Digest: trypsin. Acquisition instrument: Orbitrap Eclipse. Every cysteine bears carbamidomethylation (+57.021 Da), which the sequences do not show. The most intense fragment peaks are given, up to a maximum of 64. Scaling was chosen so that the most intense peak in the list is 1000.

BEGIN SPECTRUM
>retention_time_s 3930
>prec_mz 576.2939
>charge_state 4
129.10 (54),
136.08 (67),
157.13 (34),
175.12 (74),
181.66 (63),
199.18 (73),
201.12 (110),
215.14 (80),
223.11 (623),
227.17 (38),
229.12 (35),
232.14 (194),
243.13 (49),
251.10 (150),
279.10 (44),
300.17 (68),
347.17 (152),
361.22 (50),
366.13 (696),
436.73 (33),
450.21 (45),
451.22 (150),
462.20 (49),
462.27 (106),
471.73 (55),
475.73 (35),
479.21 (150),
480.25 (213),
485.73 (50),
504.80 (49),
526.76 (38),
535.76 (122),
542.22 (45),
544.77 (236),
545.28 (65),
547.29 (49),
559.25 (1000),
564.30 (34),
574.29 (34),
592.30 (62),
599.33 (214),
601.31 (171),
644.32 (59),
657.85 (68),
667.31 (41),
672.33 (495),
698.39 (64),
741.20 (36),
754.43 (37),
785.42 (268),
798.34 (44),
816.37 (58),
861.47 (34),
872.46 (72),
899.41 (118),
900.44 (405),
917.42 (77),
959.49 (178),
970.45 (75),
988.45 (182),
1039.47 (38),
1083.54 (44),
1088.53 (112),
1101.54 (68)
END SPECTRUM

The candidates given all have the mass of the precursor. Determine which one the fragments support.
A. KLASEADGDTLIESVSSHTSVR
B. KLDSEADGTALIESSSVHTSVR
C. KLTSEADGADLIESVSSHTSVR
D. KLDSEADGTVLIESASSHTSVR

Candidate B: KLDSEADGTALIESSSVHTSVR. Matched ions (b and y): 16 for A, 21 for B, 16 for C and 8 for D.

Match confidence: firm, 99%
Ion assignments: y1 (175.12), y3 (361.22), y4 (462.27), y5 (599.33), y5^2 (300.17), y6 (698.39), y7 (785.42), y8 (872.46), y8^2 (436.73), y9 (959.49), y9^2 (480.25), y10 (1088.53), y10^2 (544.77), y11^2 (601.31), y12^2 (657.85), b6 (644.32), b8 (816.37), b9 (917.42), b10 (988.45), b11 (1101.54), b13^2 (672.33), y9-NH3^2 (471.73), y10-H2O^2 (535.76), y11-H2O^2 (592.30), b9-H2O (899.41), b9-H2O^2 (450.21), b10-H2O (970.45), b10-H2O^2 (485.73), b11-H2O (1083.54), int(LI-CO) (199.18), int(LD-CO) (201.12), int(IE-CO) (215.14), int(LI) (227.17), int(LD) (229.12), int(IE) (243.13)
Probably co-isolated: SYDILPDDGR/2 at m/z 575.77, with y2 (232.14), b2 (251.10), y3 (347.17), b3 (366.13), b4 (479.21), y5 (559.25), y8 (900.44)